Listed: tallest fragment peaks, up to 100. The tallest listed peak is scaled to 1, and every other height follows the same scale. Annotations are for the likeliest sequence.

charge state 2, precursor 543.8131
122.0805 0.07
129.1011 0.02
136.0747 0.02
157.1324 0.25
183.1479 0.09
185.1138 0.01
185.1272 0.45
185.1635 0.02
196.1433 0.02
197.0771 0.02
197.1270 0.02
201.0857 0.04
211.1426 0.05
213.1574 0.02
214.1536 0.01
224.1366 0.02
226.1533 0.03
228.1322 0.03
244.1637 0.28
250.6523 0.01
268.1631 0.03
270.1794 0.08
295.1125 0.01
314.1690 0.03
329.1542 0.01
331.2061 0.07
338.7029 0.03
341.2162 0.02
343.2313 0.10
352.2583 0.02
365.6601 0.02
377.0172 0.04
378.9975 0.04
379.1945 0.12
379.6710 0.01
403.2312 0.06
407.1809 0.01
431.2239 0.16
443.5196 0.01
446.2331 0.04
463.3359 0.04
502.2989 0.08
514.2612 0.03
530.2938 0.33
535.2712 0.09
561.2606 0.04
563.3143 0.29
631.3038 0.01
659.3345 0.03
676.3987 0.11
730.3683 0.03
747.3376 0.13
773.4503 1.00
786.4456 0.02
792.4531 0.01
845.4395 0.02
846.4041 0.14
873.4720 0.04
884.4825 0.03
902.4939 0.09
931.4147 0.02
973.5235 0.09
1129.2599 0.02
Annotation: y2 244.16, y3 343.23, y5 563.31, y6 676.40, y6++ 338.70, y7 773.45, y8 902.49, y9 973.52, b2 185.13, b3 314.17, y1-H2O 129.10, y2-H2O 226.15, y8-H2O 884.48, a2 157.13, int. PI-CO 183.15, int. VP 197.13, int. AE 201.09, int. PI 211.14, int. PIG 268.16, int. PIGY 431.22, int. PIGYV 530.29, imm(Y) 136.07
Assignment: LAEPIGYVPK (confidence 0.99)
Mods: none
Elemental formula: C52H83N11O14
Calculated mass: 1085.6121 Da
Precursor error: -0.4 ppm
Share of listed intensity explained: 70%
Bond coverage: 7 of 9
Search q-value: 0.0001
Measured neutral mass: 1085.612 Da
Stretches of unproven order: G6-Y7, P9-K10

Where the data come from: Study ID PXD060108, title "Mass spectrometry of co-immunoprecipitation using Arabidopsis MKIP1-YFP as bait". Sample source (organism): Arabidopsis thaliana. Digestion protease: trypsin. The data come from Q Exactive. Multiply charged fragments may be listed at their singly charged m/z, since the data were charge-deconvoluted.